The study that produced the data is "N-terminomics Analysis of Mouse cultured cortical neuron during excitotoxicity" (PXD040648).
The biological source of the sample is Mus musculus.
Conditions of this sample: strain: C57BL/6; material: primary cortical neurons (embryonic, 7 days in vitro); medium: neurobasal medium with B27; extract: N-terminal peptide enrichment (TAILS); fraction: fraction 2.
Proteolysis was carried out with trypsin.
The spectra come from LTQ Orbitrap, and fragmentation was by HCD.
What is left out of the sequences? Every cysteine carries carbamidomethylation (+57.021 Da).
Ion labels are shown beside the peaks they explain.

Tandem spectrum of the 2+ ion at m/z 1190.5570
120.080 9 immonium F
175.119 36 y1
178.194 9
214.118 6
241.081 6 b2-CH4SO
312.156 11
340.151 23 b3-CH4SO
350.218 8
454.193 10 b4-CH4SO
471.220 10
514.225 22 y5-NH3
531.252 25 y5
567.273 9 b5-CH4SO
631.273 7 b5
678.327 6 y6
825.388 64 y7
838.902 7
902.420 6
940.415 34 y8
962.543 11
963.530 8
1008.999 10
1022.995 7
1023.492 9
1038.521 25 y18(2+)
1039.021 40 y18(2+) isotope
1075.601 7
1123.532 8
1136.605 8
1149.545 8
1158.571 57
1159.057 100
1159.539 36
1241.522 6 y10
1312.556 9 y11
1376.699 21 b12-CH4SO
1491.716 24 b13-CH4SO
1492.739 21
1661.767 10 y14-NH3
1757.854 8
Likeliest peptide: (ac)-M(ox)DVNLAPLRAWDDFFPGSDR
Confidence in the match: 90%
PTMs: acetylation on the N-terminus and oxidation on M1 | Mass error: +1.7 ppm | Intensity explained: 52% | Bonds covered: 9 of 19 | Source protein: PRA1 family protein 3 (Arl6ip5, Q8R5J9) | Taxon: Mus musculus